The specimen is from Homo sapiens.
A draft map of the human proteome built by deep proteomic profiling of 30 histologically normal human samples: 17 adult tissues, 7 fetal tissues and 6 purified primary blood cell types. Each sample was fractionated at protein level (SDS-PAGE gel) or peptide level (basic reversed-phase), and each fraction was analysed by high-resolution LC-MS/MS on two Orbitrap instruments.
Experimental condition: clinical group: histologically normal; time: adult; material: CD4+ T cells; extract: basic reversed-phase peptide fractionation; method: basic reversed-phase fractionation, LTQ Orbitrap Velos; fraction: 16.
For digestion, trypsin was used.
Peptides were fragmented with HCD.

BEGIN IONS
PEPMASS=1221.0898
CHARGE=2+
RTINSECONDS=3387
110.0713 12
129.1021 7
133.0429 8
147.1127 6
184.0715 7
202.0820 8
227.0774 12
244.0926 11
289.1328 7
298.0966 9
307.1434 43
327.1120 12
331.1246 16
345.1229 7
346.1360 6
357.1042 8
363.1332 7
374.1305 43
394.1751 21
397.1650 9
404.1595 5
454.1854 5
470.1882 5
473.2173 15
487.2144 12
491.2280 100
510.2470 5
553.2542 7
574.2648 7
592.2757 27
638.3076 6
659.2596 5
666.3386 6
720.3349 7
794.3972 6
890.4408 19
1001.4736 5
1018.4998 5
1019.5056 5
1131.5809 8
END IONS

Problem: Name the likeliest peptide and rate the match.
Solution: (+43.01)-SNELGDVGVHC(+57.02)VLQGLQTPSC(+57.02)K - high, 99%

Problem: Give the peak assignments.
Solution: 491.2280 is y4 | 374.1305 is b3 | 307.1434 is y2 | 592.2757 is y5 | 394.1751 is y3 | 890.4408 is y8 | 473.2173 is y4-H2O | 327.1120 is int. PSC(+57.02)-H2O | 110.0713 is immonium H | 227.0774 is b2-H2O | 487.2144 is b4 | 244.0926 is int. NE | 298.0966 is int. HC(+57.02) | 397.1650 is int. VHC(+57.02) | 1131.5809 is y10 | 357.1042 is b3-NH3 | 133.0429 is immonium C(cam) | 345.1229 is int. PSC(+57.02) | 289.1328 is y2-H2O | 129.1021 is y1-H2O | 574.2648 is y5-H2O | 720.3349 is y6 | 346.1360 is a3 | 147.1127 is y1 | 1019.5056 is y9 iso1 | 659.2596 is b6 | 470.1882 is b4-NH3 | 510.2470 is int. HC(+57.02)VL | 454.1854 is int. GVHC(+57.02) | 1018.4998 is y9 | 1001.4736 is y9-NH3

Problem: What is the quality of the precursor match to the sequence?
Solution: With a calculated m/z of 1221.0810, the error comes to +7.2 ppm.

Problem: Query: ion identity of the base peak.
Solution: The signal at m/z 491.2280 corresponds to y4, namely the last 4 residues (PSCK), charge 1+.